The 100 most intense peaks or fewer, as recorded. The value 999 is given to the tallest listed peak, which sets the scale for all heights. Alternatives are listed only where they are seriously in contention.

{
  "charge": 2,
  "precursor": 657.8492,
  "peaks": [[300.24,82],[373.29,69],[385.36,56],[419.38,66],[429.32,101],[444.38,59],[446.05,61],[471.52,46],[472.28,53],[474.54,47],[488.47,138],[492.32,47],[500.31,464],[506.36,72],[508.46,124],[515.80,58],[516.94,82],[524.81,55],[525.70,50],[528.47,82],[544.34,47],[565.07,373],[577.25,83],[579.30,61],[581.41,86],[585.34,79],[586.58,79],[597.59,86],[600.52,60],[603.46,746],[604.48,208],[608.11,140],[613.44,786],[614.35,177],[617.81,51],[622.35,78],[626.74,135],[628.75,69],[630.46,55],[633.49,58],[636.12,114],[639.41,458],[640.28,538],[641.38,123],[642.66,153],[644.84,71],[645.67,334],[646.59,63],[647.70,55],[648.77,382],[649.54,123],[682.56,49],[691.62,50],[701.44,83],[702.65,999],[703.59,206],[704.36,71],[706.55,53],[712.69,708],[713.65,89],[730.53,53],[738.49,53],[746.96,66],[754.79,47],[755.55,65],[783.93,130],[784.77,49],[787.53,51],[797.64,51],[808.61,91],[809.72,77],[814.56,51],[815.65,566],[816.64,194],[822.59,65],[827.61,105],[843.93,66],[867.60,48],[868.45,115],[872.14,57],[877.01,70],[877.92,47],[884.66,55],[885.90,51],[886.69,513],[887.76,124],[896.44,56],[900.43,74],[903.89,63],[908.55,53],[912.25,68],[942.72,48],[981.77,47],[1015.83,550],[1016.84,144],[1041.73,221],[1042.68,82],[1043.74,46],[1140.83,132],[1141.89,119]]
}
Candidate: DAIEALVDDVVR
ID confidence: almost certain
Alternative assignments: none in contention
Chemical formula: C56H95N15O21; Theoretical neutral mass: 1313.6827 Da; Explained intensity: 59%; Bonds covered: 10 of 11; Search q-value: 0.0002; Observed mass: 1313.684 Da; Order not shown by the fragments: D1-A2
Fragment ions: 373.29 (y3), 488.47 (y4), 603.46 (y5), 702.65 (y6), 815.65 (y7), 886.69 (y8), 1015.83 (y9), 508.46 (y9^2), 565.07 (y10^2), 300.24 (b3), 429.32 (b4), 500.31 (b5), 613.44 (b6), 712.69 (b7), 827.61 (b8), 942.72 (b9), 1041.73 (b10), 1140.83 (b11), 471.52 (y4-NH3), 797.64 (y7-H2O), 648.77 (precursor-H2O^2), 604.48 (y5 iso1), 614.35 (b6 iso1), 703.59 (y6 iso1), 713.65 (b7 iso1), 816.64 (y7 iso1), 887.76 (y8 iso1), 1016.84 (y9 iso1), 1042.68 (b10 iso1), 1141.89 (b11 iso1)

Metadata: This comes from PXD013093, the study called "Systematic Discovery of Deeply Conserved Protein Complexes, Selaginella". The material is from Selaginella moellendorffii. Experimental condition: run type: fraction series; material: green tissue; extract: native protein extract, size exclusion chromatography; fraction: SEC fraction 12. Cleaved with trypsin. Spectrometer: Orbitrap Fusion Lumos. Fragment tolerance: 0.5 m/z.